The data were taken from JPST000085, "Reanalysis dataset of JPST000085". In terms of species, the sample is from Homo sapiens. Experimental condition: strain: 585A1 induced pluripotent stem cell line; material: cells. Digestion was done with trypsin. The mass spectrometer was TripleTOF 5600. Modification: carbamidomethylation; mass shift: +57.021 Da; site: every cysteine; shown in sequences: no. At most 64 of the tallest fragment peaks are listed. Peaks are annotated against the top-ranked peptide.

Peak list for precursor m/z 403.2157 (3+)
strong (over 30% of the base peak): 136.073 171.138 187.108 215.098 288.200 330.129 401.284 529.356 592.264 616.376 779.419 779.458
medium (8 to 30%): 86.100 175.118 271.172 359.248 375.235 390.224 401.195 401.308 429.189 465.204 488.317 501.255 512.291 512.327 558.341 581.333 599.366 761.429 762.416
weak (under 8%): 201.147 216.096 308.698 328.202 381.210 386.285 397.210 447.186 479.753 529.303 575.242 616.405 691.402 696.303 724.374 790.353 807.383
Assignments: y(1) +R at 175.118; y(2) +L at 288.200; y(3) +I at 401.284; y(3)²⁺ at 201.147; y(4) +Q at 529.356; y(5) +S at 616.376; y(5)²⁺ at 308.698; y(6)²⁺ +Y at 390.224; b(2) +DV at 215.098; b(3) +D at 330.129; b(5) +VY at 592.264; y(2)-NH3 at 271.172; y(4)-NH3 at 512.327; y(6)-H2O at 761.429; y(6)-NH3 at 762.416; a(2) at 187.108; p-H2O³⁺ at 397.210; int. SQ at 216.096; imm Y at 136.073
First choice: DVDVYSQILR [very strong, 99%]
PTMs: none
Elemental formula: C53H86N14O18
Calculated monoisotopic mass: 1206.6245 Da
Precursor mass error: +0.7 ppm
Share of listed intensity explained: 61%
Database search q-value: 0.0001
Residues the ladder does not order: D1-V2